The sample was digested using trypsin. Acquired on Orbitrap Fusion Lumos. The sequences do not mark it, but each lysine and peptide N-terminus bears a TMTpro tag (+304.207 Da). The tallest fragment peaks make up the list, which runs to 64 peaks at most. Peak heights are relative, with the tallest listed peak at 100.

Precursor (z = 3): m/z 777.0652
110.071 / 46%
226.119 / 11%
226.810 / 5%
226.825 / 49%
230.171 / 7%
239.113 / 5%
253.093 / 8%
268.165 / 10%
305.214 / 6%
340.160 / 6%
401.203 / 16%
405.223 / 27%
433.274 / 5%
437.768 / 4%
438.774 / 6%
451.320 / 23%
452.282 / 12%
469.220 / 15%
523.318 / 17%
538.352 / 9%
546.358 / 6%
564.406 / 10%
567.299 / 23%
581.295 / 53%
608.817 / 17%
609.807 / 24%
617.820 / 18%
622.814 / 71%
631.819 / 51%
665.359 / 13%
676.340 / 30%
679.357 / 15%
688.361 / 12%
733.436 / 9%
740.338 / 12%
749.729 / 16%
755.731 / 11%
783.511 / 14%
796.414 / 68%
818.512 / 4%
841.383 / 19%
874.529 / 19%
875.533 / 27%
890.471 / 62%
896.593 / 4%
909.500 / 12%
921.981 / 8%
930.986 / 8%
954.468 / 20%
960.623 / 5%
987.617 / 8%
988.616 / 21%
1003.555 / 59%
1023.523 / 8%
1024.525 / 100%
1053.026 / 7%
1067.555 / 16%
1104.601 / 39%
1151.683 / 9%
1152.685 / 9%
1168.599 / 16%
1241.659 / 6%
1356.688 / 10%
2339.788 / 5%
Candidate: FATGDIDHTLLTGVDFM[+15.9949]R
Assignment confidence: 99%
Mods: oxidation on M17
Theoretical neutral mass: 2328.1745 Da
Precursor mass error: -0.3 ppm
Explained intensity: 66%
Bond coverage: 11 of 17
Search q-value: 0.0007
Measured neutral mass: 2328.174 Da
Peak labels: 110.071 = immonium H | 239.113 = int(HT) | 253.093 = int(DH) | 305.214 = tag ion | 405.223 = y3-CH4SO | 452.282 = b1 | 469.220 = y3 | 523.318 = b2 | 581.295 = b8++ | 622.814 = b9-H2O++ | 631.819 = b9++ | 676.340 = y6-CH4SO | 679.357 = b10-H2O++ | 688.361 = b10++ | 740.338 = y6 | 755.731 = p-CH4SO+++ | 796.414 = b5 | 841.383 = y7 | 890.471 = y8-CH4SO | 909.500 = b6 | 921.981 = b15-H2O++ | 930.986 = b15++ | 954.468 = y8 | 1003.555 = y9-CH4SO | 1024.525 = b7 | 1067.555 = y9 | 1104.601 = y10-CH4SO | 1168.599 = y10 | 1241.659 = y11-CH4SO | 1356.688 = y12-CH4SO